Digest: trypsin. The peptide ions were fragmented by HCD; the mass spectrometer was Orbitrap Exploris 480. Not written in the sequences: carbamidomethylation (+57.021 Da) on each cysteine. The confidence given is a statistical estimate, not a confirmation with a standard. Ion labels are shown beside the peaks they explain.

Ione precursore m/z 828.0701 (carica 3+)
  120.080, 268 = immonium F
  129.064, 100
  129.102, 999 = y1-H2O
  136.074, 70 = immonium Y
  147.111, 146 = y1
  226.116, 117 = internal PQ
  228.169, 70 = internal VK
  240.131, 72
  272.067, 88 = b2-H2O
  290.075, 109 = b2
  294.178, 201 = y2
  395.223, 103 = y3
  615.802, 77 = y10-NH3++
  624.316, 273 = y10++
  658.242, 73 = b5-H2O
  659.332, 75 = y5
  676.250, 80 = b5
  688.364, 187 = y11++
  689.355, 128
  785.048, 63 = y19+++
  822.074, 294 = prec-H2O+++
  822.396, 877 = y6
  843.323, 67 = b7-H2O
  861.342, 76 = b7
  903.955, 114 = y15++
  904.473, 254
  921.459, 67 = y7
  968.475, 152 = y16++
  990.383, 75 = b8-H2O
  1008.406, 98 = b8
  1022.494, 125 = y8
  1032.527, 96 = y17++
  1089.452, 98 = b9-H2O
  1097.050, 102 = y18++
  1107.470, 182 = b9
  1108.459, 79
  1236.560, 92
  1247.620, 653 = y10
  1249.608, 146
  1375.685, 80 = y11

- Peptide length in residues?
  The peptide is 20 residues long.

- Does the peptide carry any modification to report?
  No, none.

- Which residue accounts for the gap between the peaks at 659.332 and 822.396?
  Here the gap is 163.064, a match for tyrosine (Y) with its residue mass of 163.063.

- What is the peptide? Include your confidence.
  * ECEKEGQFVKPQTVYTYTFK (99%)